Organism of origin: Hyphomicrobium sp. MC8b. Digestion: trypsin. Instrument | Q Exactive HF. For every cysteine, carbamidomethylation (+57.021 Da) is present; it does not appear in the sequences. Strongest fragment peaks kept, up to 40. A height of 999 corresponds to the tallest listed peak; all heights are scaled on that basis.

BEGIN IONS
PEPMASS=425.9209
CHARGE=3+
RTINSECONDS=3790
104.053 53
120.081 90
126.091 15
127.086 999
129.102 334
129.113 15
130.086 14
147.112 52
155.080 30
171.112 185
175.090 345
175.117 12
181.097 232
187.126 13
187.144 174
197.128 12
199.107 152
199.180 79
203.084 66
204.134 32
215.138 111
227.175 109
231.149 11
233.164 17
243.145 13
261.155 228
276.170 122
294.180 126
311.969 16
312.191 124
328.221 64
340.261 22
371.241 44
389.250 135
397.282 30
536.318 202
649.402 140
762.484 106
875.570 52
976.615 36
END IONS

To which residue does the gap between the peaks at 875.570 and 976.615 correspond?
Delta = 101.045; match: threonine (T) (residue mass 101.048).

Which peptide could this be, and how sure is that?
AMPTLLIFKGGK
Estimated probability: 99%

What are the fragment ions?
| m/z | ion |
|---|---|
| 104.05 | imm M |
| 120.08 | imm F |
| 129.10 | y1-H2O |
| 130.09 | y1-NH3 |
| 147.11 | y1 |
| 175.09 | a2 |
| 203.08 | b2 |
| 204.13 | y2 |
| 243.15 | y3-H2O |
| 261.16 | y3 |
| 294.18 | int PTL-H2O |
| 312.19 | int PTL |
| 328.22 | int TLL |
| 340.26 | int LLI |
| 371.24 | y4-H2O |
| 389.25 | y4 |
| 536.32 | y5 |
| 649.40 | y6 |
| 762.48 | y7 |
| 875.57 | y8 |
| 976.62 | y9 |

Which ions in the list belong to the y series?
y1, y2, y3, y4, y5, y6, y7, y8 and y9.

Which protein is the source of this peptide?
Thioredoxin (SAMN04488557_0397, A0A1I7MV31, Hyphomicrobium facile), residues 72 to 83; the same sequence is also encoded elsewhere (other genes: 1).

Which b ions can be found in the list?
b2.